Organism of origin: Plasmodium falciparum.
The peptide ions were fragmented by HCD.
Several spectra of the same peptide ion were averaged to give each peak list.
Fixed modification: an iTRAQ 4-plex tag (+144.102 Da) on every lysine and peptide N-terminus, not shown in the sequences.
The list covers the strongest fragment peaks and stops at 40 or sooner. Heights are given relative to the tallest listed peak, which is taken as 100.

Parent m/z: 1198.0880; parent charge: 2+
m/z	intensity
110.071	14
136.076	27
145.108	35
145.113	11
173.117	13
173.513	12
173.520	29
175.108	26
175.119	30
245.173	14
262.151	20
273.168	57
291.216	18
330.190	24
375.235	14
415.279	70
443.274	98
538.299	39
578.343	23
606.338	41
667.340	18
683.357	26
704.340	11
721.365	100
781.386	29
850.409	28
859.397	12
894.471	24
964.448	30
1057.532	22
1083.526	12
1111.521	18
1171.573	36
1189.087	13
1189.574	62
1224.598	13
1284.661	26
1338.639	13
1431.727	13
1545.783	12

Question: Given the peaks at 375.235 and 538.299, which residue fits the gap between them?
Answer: Spacing 163.064 -> tyrosine (Y), residue mass 163.063.

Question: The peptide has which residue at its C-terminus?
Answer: Arginine [R].

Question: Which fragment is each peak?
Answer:
175.119  y1
262.151  y2
375.235  y3
538.299  y4
667.340  y5
781.386  y6
894.471  y7
1057.532  y8
1171.573  y9
1284.661  y10
1431.727  y11
1545.783  y12
273.168  b1
330.190  b2
443.274  b3
606.338  b4
721.365  b5
850.409  b6
964.448  b7
1111.521  b8
1224.598  b9
1338.639  b10
704.340  b5-NH3
245.173  a1
415.279  a3
578.343  a4
1083.526  a8
1189.087  precursor-H2O^2+
1189.574  precursor-NH3^2+
136.076  imm(Y)
145.108  whole tag

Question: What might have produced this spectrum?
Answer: QGLYDENFLNYLNEYLSR - secure

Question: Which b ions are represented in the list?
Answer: b1, b2, b3, b4, b5, b6, b7, b8, b9 and b10.